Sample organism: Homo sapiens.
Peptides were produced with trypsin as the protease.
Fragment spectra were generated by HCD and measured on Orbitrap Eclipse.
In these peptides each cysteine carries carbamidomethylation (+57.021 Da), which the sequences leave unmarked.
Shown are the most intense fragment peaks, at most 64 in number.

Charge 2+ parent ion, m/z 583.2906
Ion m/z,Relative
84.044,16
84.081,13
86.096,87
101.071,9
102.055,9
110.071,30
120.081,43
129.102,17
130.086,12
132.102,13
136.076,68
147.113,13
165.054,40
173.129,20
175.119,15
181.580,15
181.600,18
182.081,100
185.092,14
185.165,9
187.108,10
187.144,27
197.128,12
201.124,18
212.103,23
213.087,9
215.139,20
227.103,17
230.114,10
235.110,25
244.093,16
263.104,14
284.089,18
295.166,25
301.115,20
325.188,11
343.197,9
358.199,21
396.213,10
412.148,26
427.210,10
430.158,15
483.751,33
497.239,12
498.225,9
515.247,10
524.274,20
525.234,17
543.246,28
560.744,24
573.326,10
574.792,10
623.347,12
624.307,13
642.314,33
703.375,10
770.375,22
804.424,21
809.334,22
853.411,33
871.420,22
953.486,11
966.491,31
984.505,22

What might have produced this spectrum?
EGDQIVGATIY [99%]

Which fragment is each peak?
y1 +Y (182.081) | y2 +I (295.166) | y3 +T (396.213) | y5 +GA (524.274) | y6 +V (623.347) | b4 (430.158) | b5 +I (543.246) | b6 +V (642.314) | b8 +GA (770.375) | b9 +T (871.420) | b10 +I (984.505) | b3-H2O (284.089) | b4-H2O (412.148) | b5-H2O (525.234) | b6-H2O (624.307) | b9-H2O (853.411) | b10-H2O (966.491) | a1 (102.055) | a5 (515.247) | int TI-CO (187.144) | int TI-H2O (197.128) | int GAT-H2O (212.103) | int TI (215.139) | int GAT (230.114) | int DQ (244.093) | int GDQ (301.115) | int GATI (343.197) | immonium E-H2O (84.044) | immonium L/I (86.096) | immonium Q (101.071) | immonium Y (136.076)